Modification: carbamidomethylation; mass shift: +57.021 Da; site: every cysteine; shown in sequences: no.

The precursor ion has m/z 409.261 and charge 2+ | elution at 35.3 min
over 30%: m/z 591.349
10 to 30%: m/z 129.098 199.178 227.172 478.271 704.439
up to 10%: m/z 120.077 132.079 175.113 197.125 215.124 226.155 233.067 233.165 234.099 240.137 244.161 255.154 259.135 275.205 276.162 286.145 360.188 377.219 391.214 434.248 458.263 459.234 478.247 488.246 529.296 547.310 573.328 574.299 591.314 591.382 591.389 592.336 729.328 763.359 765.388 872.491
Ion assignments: 276.162 -> y2 +TR; 377.219 -> y3 +T; 478.271 -> y4 +T; 591.349 -> y5 +L; 704.439 -> y6 +I; 227.172 -> b2 +II; 259.135 -> y2-17; 360.188 -> y3-17; 573.328 -> y5-18; 199.178 -> a2
Potential peptides:
1. IILTTTR 99%
PTMs: none
Elemental formula: C36H68N10O11
Calculated monoisotopic mass: 816.5069 Da
Explained intensity: 64%
Cleavages seen: 5 of 6
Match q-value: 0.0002
Order not shown by the fragments: T6-R7

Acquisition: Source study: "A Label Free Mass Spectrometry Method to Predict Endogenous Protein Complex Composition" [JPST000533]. This one is from Arabidopsis thaliana. Protein digestion was performed with trypsin.